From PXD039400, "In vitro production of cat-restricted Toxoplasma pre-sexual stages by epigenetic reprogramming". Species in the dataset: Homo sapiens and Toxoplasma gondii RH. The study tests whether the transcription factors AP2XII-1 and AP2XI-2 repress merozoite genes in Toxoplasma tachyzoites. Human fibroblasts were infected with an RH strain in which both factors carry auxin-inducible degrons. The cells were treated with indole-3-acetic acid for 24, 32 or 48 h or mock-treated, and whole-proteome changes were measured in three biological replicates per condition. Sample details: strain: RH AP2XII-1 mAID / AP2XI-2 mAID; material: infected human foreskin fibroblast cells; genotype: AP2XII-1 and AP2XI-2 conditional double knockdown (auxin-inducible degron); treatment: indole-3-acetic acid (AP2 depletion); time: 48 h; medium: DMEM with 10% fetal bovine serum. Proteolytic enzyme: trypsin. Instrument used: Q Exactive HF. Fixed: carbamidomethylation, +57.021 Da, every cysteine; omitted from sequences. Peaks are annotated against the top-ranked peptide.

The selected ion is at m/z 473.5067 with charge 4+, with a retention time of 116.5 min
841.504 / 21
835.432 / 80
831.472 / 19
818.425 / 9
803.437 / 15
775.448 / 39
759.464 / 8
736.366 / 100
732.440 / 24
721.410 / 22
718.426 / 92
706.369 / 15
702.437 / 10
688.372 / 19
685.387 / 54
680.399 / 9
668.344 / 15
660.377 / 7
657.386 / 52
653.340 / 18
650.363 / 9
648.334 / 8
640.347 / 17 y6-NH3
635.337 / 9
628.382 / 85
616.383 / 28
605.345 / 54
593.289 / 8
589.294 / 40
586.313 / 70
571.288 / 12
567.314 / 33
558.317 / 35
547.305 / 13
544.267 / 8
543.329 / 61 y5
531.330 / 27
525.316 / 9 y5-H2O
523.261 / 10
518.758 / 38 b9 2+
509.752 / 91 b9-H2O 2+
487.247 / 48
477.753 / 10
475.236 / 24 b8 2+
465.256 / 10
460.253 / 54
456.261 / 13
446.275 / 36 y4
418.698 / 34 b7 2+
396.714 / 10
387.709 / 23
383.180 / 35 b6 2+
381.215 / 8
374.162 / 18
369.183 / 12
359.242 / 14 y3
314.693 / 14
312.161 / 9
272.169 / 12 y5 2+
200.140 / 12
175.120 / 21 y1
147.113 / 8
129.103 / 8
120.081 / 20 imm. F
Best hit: M[Oxidation]PHFVHALSVVNPSALR
Reliability: confident
Competing matches: -
Calculated mass: 1889.9934 Da; Error: +2.3 ppm; Share of listed intensity explained: 24%; Backbone bonds with an ion: 8 of 16; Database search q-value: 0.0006; Protein match: Cell division protein 48, putative (BN1205_058910, V5B144); Position in protein: 700-716; Order not fixed by the main ion series: M1-H6, V10-N12, A15-L16
Likely co-fragmented peptide: RGCLVVFEGIDR, charge 3, m/z 474.25; its peaks: b3 374.162, y4 460.253, b4 487.247, b5 586.313, y5 589.294, b6 685.387, y6 736.366, y7 835.432